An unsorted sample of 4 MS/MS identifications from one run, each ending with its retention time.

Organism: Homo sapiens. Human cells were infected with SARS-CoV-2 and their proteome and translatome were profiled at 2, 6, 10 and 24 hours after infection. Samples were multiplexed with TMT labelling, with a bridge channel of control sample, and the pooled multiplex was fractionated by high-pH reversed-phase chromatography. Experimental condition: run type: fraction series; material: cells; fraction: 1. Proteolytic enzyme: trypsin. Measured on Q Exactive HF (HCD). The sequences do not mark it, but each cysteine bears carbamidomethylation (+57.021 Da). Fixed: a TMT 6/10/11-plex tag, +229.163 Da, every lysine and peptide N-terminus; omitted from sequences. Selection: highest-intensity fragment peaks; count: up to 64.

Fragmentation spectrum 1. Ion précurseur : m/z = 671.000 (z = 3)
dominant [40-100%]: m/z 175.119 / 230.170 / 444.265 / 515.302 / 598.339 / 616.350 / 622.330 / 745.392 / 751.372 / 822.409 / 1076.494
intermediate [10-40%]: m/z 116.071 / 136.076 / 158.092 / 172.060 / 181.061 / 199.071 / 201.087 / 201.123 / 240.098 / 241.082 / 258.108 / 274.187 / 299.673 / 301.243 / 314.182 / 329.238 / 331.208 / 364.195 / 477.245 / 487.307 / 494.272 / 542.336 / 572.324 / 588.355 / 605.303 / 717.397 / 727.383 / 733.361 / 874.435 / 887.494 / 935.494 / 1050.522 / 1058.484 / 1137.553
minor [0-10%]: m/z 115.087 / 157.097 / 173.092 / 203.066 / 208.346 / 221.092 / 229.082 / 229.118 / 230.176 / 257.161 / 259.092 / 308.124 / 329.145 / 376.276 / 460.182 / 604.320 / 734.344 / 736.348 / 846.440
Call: VDATEESDLAQ(+0.98)QYGVR - 99%
Fragment assignments: Y immonium at 136.076, GV internal at 157.097, y1-NH3 at 158.092, AT internal at 173.092, y1 at 175.119, AQ(+0.98) internal at 201.087, DL-CO internal at 201.123, SD internal at 203.066, YG internal at 221.092, DL internal at 229.118, tag ion at 230.170, EE-H2O internal at 241.082, y2-NH3 at 257.161, Q(+0.98)Q internal at 258.108, EE internal at 259.092, y2 at 274.187, a1 at 301.243, y3-NH3 at 314.182, AQ(+0.98)Q internal at 329.145, b1 at 329.238, y3 at 331.208, b2 at 444.265, y4-NH3 at 477.245, a3 at 487.307, y4 at 494.272, b3 at 515.302, a4 at 588.355, b4-H2O at 598.339, y5-NH3 at 605.303, b4 at 616.350, y5 at 622.330, a5 at 717.397, b5-H2O at 727.383, y6-NH3 at 734.344, b5 at 745.392, y6 at 751.372, y7 at 822.409, a6 at 846.440, b6 at 874.435, y8 at 935.494, y9 at 1050.522, b8-H2O at 1058.484, b8 at 1076.494, y10 at 1137.553
tR = 73.1 min

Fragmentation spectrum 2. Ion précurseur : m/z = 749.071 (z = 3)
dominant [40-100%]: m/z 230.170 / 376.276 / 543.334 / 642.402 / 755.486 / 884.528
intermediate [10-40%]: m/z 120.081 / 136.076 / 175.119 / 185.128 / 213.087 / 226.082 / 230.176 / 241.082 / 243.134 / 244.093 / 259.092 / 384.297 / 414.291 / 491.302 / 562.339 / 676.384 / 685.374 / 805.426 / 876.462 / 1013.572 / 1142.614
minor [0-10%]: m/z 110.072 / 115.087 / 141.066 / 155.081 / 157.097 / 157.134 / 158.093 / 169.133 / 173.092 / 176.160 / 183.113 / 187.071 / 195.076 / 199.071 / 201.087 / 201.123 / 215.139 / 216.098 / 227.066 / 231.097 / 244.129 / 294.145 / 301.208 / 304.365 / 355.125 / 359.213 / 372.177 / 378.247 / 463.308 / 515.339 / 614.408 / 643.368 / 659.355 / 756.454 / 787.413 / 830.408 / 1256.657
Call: ALEVLEEENLAENADK - 99%
Fragment assignments: LA-CO internal at 157.134, AE-CO internal at 173.092, LA internal at 185.128, AD internal at 187.071, AE internal at 201.087, LE-CO internal at 215.139, EN-CO internal at 216.098, EN-H2O internal at 226.082, tag ion at 230.170, EE-CO internal at 231.097, EE-H2O internal at 241.082, LE internal at 243.134, EN internal at 244.093, EE internal at 259.092, b1 at 301.208, LEE internal at 372.177, y1 at 376.276, b2 at 414.291, y2 at 491.302, a3 at 515.339, b3 at 543.334, y3 at 562.339, a4 at 614.408, b4 at 642.402, y4-NH3 at 659.355, y4 at 676.384, b5 at 755.486, y5-H2O at 787.413, y5 at 805.426, y6 at 876.462, b6 at 884.528, b7 at 1013.572, b8 at 1142.614, b9 at 1256.657
tR = 102.9 min

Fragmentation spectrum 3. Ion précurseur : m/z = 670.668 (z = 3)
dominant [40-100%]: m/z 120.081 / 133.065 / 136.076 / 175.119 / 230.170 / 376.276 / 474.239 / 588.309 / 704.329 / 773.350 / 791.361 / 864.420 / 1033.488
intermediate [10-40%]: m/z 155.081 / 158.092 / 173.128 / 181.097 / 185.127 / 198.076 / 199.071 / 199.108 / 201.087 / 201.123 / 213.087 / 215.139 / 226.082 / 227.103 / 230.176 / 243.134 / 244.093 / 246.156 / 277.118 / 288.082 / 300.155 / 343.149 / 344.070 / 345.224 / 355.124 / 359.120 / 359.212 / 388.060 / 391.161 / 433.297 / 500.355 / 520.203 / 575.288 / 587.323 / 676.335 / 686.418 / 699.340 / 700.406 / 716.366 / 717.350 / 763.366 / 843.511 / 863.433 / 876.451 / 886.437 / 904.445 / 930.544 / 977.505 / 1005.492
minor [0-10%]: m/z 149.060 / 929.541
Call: EDTESLEIFQ(+0.98)NEVAR - 95%
Fragment assignments: F immonium at 120.081, y1-NH3 at 158.092, SL-CO internal at 173.128, y1 at 175.119, SL internal at 201.123, LE-CO internal at 215.139, tag ion at 230.170, LE internal at 243.134, Q(+0.98)N internal at 244.093, y2 at 246.156, FQ(+0.98) internal at 277.118, EVA internal at 300.155, y3 at 345.224, b1 at 359.212, FQ(+0.98)N internal at 391.161, b2 at 474.239, FQ(+0.98)NE internal at 520.203, b3 at 575.288, y5 at 588.309, a4 at 676.335, y6-H2O at 699.340, b4 at 704.329, y6 at 717.350, a5 at 763.366, b5-H2O at 773.350, b5 at 791.361, y7 at 864.420, a6 at 876.451, b6-H2O at 886.437, b6 at 904.445, y8 at 977.505, precursor(2+) at 1005.492, b7 at 1033.488
tR = 101.3 min

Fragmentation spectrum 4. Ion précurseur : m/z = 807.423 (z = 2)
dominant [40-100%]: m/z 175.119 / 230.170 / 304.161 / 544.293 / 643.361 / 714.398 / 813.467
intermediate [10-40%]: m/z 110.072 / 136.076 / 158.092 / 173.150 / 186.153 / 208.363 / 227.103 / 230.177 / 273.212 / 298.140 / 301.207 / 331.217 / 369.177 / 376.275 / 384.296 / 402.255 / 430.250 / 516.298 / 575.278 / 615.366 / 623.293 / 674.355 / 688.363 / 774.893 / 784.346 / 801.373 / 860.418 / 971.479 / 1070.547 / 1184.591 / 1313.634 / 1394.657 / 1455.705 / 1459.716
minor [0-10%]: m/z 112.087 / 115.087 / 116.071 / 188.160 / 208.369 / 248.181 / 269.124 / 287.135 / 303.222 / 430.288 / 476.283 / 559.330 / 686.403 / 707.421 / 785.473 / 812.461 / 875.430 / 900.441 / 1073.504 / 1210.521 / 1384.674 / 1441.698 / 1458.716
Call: AENVAVPEAAEER - 99%
Fragment assignments: R-NH3 immonium at 112.087, y1-NH3 at 158.092, y1 at 175.119, PE internal at 227.103, tag ion at 230.170, a1 at 273.212, y2-NH3 at 287.135, PEA internal at 298.140, b1 at 301.207, y2 at 304.161, PEAA internal at 369.177, a2 at 402.255, b2 at 430.250, a3 at 516.298, b3 at 544.293, y5 at 575.278, a4 at 615.366, b4 at 643.361, a5 at 686.403, b5 at 714.398, y7-NH3 at 784.346, a6 at 785.473, y7 at 801.373, b6 at 813.467, y8 at 900.441, y9 at 971.479, y10 at 1070.547, y11 at 1184.591, y12 at 1313.634
tR = 41.0 min